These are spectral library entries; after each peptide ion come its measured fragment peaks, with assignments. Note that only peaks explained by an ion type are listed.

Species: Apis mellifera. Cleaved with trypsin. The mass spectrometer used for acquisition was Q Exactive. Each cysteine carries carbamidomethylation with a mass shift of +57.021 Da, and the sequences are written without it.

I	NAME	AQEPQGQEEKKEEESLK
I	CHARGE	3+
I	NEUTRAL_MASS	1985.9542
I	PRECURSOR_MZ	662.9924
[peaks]
129.102 [35.3] "y1-H2O+";
130.086 [18.1] "y1-NH3+";
147.112 [23.9] "y1+";
172.109 [3.8] "a2+";
183.077 [34.3] "b2-NH3+";
200.103 [79.5] "b2+";
226.118 [15.4] "internal PQ";
258.109 [4.0] "internal QE";
312.119 [4.1] "b3-NH3+";
329.144 [13.7] "b3+";
337.148 [5.1] "internal QEP-H2O";
347.229 [4.2] "y3+";
355.160 [3.7] "internal QEP";
458.254 [3.7] "y4-H2O+";
553.613 [4.1] "y14+++";
717.358 [24.9] "y12++";
734.352 [7.5] "y6+";
821.395 [6.1] "y14-NH3++";
862.444 [7.3] "y7+";
949.947 [6.1] "y16-NH3++";
990.538 [5.0] "y8+";
1248.614 [6.4] "y10+";
1433.706 [10.4] "y12+";
1544.748 [15.5] "y13-NH3+";
1658.832 [100.0] "y14+";
1769.845 [41.2] "y15-H2O+"
Probability correct: 99%

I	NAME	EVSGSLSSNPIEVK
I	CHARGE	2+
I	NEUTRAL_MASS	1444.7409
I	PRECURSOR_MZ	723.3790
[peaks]
129.102 [42.8] "y1-H2O+";
130.086 [15.1] "y1-NH3+";
147.113 [23.5] "y1+";
201.123 [95.3] "a2+";
211.107 [16.3] "b2-H2O+";
229.118 [8.0] "b2+";
246.181 [18.6] "y2+";
298.140 [17.3] "b3-H2O+";
340.187 [19.4] "internal PIE";
357.213 [16.3] "y3-H2O+";
375.223 [8.5] "y3+";
439.250 [7.0] "internal PIEV";
585.358 [51.9] "y5+";
699.399 [10.4] "y6+";
786.428 [31.8] "y7+";
873.466 [100.0] "y8+";
940.443 [6.9] "b10-H2O+";
986.546 [23.6] "y9+";
1130.593 [12.7] "y11+";
1217.633 [36.7] "y12+"
Probability correct: 99%

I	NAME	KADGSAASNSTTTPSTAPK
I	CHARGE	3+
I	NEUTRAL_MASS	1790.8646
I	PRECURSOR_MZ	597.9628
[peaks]
129.103 [91.0] "y1-H2O+";
130.087 [17.2] "y1-NH3+";
147.113 [22.3] "y1+";
226.155 [21.8] "y2-H2O+";
244.166 [98.5] "y2+";
268.130 [12.9] "internal TPS-H2O";
286.140 [20.5] "internal TPS";
297.192 [10.9] "y3-H2O+";
300.671 [15.8] "y6++";
301.147 [16.9] "b7++";
315.203 [20.0] "y3+";
357.177 [17.1] "internal PSTA";
416.248 [8.3] "y4+";
445.203 [7.9] "b10++";
503.285 [12.3] "y5+";
530.257 [27.7] "b6+";
600.335 [100.0] "y6+";
670.321 [19.6] "b8-H2O+";
688.326 [30.0] "b8+";
701.381 [43.0] "y7+";
802.431 [54.4] "y8+";
871.387 [31.9] "b10-H2O+";
889.402 [7.9] "b10+";
903.478 [15.4] "y9+"
Probability correct: 99%